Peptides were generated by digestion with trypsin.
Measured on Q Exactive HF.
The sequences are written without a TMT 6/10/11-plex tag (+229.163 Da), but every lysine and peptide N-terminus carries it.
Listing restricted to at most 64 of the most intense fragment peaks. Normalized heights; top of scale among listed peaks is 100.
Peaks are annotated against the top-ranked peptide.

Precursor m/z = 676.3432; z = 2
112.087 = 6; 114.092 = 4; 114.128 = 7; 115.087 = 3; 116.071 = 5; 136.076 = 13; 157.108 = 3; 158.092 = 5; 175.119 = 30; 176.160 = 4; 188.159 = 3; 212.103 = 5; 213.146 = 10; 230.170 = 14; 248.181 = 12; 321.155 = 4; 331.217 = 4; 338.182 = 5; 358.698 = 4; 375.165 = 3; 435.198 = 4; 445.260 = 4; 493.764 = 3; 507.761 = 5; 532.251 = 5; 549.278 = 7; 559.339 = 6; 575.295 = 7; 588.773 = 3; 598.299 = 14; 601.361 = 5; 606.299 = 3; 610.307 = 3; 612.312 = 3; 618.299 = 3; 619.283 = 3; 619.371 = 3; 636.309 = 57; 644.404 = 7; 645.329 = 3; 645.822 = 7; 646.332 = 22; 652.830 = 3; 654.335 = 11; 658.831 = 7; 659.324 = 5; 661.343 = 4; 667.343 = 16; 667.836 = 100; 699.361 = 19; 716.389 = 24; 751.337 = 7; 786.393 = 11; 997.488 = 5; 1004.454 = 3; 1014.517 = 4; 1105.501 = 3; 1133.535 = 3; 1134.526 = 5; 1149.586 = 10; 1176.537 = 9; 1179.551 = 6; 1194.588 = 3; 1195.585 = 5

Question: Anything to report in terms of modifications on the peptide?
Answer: Modifications to report: none.

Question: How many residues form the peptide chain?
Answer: It contains 9 residues.

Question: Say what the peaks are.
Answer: 175.119 y1, 338.182 y2, 549.278 y4, 636.309 y5, 751.337 y6, 331.217 b1, 445.260 b2, 601.361 b3, 716.389 b4, 358.698 b4^2+, 1014.517 b7, 507.761 b7^2+, 157.108 y1-18, 158.092 y1-17, 321.155 y2-17, 435.198 y3-17, 532.251 y4-17, 618.299 y5-18, 619.283 y5-17, 1004.454 y8-17, 699.361 b4-17, 786.393 b5-17, 997.488 b7-17, 667.343 p-18^2+, 667.836 p-17^2+, 212.103 int(PN), 375.165 int(PNY), 112.087 imm R-17, 136.076 imm Y, 230.170 cleaved tag

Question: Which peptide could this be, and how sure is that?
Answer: TNRDSPNYR
Certainty: very high